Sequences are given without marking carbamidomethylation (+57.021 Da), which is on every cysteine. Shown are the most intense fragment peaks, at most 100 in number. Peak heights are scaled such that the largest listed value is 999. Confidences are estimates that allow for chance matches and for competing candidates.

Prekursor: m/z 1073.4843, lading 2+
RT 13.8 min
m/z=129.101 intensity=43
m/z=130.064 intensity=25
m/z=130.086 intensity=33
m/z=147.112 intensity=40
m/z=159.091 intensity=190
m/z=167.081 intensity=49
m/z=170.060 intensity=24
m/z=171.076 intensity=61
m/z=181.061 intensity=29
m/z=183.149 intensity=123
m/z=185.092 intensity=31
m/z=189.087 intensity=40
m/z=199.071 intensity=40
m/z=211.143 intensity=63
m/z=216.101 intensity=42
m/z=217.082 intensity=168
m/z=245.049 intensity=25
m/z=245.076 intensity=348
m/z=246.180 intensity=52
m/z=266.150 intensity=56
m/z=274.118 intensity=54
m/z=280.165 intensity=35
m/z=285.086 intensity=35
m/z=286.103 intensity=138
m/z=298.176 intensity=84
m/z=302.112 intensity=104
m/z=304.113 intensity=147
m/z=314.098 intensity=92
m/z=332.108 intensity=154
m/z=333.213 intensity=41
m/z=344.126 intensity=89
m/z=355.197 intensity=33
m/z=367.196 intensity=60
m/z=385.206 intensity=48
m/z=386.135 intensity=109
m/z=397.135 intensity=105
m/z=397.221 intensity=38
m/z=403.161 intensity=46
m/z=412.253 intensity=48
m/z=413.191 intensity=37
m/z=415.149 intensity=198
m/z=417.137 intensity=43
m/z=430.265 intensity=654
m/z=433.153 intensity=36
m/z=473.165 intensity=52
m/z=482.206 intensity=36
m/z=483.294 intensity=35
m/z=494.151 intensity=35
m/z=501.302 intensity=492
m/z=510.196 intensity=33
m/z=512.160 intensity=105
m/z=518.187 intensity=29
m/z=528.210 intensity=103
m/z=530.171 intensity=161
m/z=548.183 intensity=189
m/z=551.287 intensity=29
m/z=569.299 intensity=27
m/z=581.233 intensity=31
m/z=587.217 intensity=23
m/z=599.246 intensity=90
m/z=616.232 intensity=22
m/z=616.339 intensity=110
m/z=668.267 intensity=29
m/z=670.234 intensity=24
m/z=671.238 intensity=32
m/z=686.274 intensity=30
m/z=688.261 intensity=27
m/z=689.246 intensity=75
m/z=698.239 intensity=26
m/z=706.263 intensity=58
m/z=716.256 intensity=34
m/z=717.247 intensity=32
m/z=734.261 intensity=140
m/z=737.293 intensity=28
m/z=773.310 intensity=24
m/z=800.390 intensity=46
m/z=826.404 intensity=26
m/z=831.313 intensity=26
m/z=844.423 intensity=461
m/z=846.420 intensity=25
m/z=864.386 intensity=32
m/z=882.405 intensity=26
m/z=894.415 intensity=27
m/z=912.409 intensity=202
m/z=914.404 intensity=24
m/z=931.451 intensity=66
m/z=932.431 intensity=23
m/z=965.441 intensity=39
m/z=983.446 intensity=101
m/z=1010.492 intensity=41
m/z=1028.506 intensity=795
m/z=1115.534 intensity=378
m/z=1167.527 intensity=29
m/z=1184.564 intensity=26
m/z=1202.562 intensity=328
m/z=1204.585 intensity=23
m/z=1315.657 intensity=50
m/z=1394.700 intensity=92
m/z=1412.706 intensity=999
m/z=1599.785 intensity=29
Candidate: DESTDWPLSSPSPMDAPSVK
Est. probability: 99%
Modified residues: none; Formula: C92H140N22O35S; Precursor error: -1.5 ppm; Cleavages seen: 16 of 19; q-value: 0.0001; Order not shown by the fragments: D1-E2, P13-D15
Fragment annotation: y14 1412.706, y10 1028.506, y4 430.265, y5 501.302, y8 844.423, y11 1115.534, b2 245.076, y12 1202.562, b4-H2O 415.149, imm. W 159.091, b5 548.183, a2 217.082, b5-H2O 530.171, b3 332.108, a3 304.113, b6 734.261, internal-PL-CO 183.149, internal-DW 302.112, internal-PSPMD 528.210, y14-H2O 1394.700, b3-H2O 314.098, internal-PSPMDA 599.246, internal-PMD 344.126, internal-PLS 298.176, y9 931.451, internal-PL 211.143, internal-ST-H2O 171.076, a6 706.263, internal-DW-CO 274.118, y2 246.180, y13 1315.657, internal-SP-H2O 167.081, internal-PLSS 385.206, y4-H2O 412.253, internal-TDW 403.161, y1-H2O 129.101, y3 333.213, y10-H2O 1010.492, internal-ST 189.087, y1 147.112, internal-WPL 397.221, b4 433.153, y5-H2O 483.294, internal-PLS-H2O 280.165, b6-H2O 716.256, internal-APSV 355.197, y1-NH3 130.086, internal-SP 185.092, y8-H2O 826.404, y12-H2O 1184.564, b7 831.313

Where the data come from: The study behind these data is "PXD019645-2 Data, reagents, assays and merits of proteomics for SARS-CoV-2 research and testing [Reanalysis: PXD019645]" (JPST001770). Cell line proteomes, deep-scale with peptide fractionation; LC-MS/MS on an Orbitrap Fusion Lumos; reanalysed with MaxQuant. The sample was digested using trypsin. Measured on Orbitrap Fusion Lumos.